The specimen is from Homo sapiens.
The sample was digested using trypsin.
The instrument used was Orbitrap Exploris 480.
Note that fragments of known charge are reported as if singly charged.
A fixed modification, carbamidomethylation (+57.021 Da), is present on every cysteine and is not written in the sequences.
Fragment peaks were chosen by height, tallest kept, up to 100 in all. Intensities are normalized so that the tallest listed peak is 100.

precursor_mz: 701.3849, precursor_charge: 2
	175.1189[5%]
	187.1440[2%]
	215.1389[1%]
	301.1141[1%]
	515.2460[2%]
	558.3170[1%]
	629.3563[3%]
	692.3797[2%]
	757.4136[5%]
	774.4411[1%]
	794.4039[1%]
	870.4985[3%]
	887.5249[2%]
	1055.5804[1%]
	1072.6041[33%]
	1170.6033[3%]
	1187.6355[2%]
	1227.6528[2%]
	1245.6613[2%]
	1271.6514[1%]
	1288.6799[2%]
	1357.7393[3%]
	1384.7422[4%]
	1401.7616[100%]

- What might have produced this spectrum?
  LTDGQIQAMLRR
Probability: 0.99

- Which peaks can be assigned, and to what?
  - y1, 175.1189
- y6, 774.4411
- y7, 887.5249
- y9, 1072.6041
- y10, 1187.6355
- y11, 1288.6799
- b2, 215.1389
- b5, 515.2460
- b11, 1227.6528
- y4-NH3, 558.3170
- y5-NH3, 629.3563
- y6-NH3, 757.4136
- y7-NH3, 870.4985
- y9-NH3, 1055.5804
- y10-NH3, 1170.6033
- y11-NH3, 1271.6514
- a2, 187.1440
- prec-H2O++, 692.3797
- prec, 1401.7616
- DGQ internal, 301.1141

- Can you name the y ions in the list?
  y1, y6, y7, y9, y10 and y11.